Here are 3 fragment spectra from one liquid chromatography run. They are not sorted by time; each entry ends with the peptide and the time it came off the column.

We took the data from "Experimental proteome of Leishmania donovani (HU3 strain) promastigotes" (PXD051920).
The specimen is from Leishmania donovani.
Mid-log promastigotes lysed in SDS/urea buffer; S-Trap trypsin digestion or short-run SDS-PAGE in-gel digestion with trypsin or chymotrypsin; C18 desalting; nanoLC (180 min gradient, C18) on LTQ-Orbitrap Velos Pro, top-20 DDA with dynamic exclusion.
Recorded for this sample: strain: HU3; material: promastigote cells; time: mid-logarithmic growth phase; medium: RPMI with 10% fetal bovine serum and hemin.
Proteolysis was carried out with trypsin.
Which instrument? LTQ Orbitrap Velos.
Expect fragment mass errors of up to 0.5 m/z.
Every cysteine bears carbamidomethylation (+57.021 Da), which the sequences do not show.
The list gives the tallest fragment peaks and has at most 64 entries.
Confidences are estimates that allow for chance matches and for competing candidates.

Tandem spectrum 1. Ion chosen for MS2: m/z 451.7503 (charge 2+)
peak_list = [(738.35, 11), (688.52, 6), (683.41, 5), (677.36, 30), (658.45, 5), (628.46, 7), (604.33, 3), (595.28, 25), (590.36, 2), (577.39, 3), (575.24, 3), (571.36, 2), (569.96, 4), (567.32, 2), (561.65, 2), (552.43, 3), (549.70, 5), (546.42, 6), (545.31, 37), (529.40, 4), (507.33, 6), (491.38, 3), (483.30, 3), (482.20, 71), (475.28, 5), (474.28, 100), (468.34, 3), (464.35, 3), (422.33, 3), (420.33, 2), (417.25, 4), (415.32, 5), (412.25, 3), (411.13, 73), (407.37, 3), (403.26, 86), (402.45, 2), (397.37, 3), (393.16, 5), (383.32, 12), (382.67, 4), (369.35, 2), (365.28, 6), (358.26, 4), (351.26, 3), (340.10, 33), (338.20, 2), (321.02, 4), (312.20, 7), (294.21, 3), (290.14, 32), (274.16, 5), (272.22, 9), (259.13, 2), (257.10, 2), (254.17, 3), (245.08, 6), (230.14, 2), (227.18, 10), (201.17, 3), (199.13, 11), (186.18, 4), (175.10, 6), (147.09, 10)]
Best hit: EDLAALE[Methyl]K
Conf.: 90%
Not ruled out: -
Annotated peaks: y1 147.09 | b2-H2O 227.18 | b2 245.08 | y2-H2O 272.22 | y2 290.14 | b3-H2O 340.10 | y3 403.26 | b4-H2O 411.13 | b4-H2O isotope 412.25 | y4 474.28 | y4 isotope 475.28 | b5-H2O 482.20 | b5-H2O isotope 483.30 | y5 545.31 | y5 isotope 546.42 | b6-H2O 595.28 | y6 658.45 | b7-H2O 738.35
Recorded at 90.8 min

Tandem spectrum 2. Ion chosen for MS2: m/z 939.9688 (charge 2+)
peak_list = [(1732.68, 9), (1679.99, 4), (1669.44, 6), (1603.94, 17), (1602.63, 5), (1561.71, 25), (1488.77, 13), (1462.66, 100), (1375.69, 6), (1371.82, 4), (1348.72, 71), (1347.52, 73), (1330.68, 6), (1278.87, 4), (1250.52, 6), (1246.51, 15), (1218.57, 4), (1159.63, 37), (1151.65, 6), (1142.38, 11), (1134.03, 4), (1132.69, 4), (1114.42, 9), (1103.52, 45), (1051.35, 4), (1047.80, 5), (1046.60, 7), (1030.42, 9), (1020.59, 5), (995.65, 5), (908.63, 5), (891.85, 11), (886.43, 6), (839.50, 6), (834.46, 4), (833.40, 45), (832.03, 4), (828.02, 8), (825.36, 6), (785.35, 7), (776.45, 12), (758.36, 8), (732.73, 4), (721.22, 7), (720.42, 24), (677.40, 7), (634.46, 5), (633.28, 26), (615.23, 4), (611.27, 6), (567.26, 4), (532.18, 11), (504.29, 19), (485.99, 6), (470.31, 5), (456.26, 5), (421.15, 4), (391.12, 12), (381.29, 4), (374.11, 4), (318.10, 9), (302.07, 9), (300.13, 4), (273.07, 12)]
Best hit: SMVVDPFGNVLSELDEK
Conf.: 99%
Not ruled out: -
Annotated peaks: b3-H2O 300.13 | b3 318.10 | y3-NH3 374.11 | y3 391.12 | y4 504.29 | b5 532.18 | b6-H2O 611.27 | y5-H2O 615.23 | y5 633.28 | y5 isotope 634.46 | y6 720.42 | b7-H2O 758.36 | b7 776.45 | y7 or b8 833.40 | y10 1103.52 | b11-NH3 1142.38 | b11 1159.63 | a12 1218.57 | b12 1246.51 | y11 1250.52 | y12-NH3 1330.68 | y12 1347.52 | b13 1375.69 | y13 1462.66 | b14 1488.77 | y14 1561.71 | b16 1732.68
Recorded at 175.1 min

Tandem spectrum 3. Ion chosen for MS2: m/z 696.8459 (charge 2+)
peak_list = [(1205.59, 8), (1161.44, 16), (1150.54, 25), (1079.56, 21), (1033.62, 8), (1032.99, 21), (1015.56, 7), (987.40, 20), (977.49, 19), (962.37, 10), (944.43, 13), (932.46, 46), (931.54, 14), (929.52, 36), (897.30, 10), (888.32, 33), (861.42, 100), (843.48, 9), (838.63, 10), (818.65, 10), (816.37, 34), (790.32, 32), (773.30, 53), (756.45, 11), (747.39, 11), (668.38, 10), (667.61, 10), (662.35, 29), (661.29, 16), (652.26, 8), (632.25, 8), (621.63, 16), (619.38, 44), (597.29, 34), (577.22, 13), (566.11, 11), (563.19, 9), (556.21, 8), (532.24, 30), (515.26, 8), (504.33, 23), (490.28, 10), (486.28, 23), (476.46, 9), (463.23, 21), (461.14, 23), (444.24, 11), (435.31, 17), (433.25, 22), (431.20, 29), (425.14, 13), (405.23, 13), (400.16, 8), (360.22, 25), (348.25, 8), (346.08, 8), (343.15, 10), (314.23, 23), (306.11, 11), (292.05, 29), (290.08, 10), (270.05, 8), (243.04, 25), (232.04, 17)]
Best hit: IEAFAAEETAQGR
Conf.: 99%
Not ruled out: -
Annotated peaks: y2 232.04 | b2 243.04 | b3 314.23 | y3-NH3 343.15 | y3 360.22 | y4 431.20 | a4 433.25 | b4 461.14 | a5 504.33 | y5-NH3 or b5-NH3 515.26 | y5 or b5 532.24 | y6 661.29 | y7-NH3 773.30 | y7 790.32 | y8 861.42 | y9 932.46 | b9-H2O 944.43 | b9 962.37 | b10-H2O 1015.56 | y10 1079.56 | y11 1150.54 | b11 1161.44
Recorded at 79.7 min